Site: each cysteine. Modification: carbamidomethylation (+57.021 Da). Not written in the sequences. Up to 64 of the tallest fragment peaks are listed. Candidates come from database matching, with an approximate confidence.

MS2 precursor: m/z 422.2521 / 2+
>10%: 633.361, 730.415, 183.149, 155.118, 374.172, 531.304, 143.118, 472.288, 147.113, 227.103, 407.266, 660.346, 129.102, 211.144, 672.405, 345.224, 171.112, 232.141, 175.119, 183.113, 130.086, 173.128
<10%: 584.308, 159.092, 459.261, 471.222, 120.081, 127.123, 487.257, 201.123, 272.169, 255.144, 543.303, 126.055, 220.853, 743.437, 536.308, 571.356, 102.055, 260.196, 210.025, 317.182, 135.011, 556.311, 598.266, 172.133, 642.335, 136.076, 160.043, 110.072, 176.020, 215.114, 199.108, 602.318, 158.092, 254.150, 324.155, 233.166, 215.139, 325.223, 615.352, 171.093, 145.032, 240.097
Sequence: LPPEFLK
How sure: 0.99
Alternative assignments: -
Modified residues: none
Theoretical neutral mass: 842.4902 Da
Precursor error: -0.6 ppm
Intensity explained: 56%
Bond coverage: 6 of 6
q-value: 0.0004
Order not shown by the fragments: none
Matched peaks:
633.361 y5
730.415 y6
183.149 a2
374.172 internal-PEF
147.113 y1
227.103 internal-PE
407.266 y3
129.102 y1-H2O
211.144 b2
130.086 y1-NH3
584.308 b5
471.222 internal-PPEF
120.081 imm. F
487.257 internal-PEFL
536.308 y4
102.055 imm. E
260.196 y2
317.182 y5++
556.311 a5
199.108 internal-PE-CO
324.155 internal-PPE
615.352 y5-H2O

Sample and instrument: Digestion enzyme: trypsin. Instrument of acquisition: Orbitrap Fusion. Multiply charged fragments may be listed at their singly charged m/z, since the data were charge-deconvoluted.